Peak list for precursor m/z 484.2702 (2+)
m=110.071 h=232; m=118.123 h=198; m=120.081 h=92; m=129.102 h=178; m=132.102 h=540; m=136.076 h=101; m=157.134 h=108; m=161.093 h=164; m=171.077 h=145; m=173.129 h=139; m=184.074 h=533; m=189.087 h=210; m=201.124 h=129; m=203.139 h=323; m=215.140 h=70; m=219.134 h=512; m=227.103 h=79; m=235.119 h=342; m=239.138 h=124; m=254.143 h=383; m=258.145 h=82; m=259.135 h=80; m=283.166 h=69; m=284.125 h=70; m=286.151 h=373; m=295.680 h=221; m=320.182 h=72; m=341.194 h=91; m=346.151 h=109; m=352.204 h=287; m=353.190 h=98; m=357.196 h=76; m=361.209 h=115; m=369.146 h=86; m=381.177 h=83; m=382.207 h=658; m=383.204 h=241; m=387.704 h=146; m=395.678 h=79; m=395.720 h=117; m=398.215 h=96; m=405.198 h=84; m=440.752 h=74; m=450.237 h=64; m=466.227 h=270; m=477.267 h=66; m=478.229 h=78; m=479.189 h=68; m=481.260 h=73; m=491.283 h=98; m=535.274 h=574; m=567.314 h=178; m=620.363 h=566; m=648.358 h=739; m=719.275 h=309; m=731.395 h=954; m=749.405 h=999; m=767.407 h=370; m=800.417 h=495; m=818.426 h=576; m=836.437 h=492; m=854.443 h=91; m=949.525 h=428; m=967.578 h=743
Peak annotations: y1 +L (132.102), y2 +S (219.134), y3 +T (320.182), y8^2 (440.752), b3 +SPR (341.194), b4 +G (398.215), b5 +H (535.274), b6 +L (648.358), b7 +T (749.405), b8 +S (836.437), y2-H2O (201.124), b5-H2O^2 (259.135), b7-H2O (731.395), b8-H2O (818.426), a6 (620.363), immonium H (110.071)
Leading candidate: SPRGHLTSL
Conf.: 99%
Modified residues: none
Calculated monoisotopic mass: 966.5247 Da
Error: +1.2 ppm
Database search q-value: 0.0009
Source protein: Chaperone Ric-8A (RIC8A, Q9NPQ8)
Position in protein: 502-510
Protein's organism: Homo sapiens
Observed mass: 966.526 Da

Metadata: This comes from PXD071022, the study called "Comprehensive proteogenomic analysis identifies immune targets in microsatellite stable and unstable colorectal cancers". The material is from Homo sapiens. The sample: material: primary tumor tissue (large intestine); clinical group: colorectal adenocarcinoma; extract: HLA class I peptides (W6/32 immunoprecipitation). The experiment did not involve protease digestion of the sample. Instrument | Orbitrap Ascend.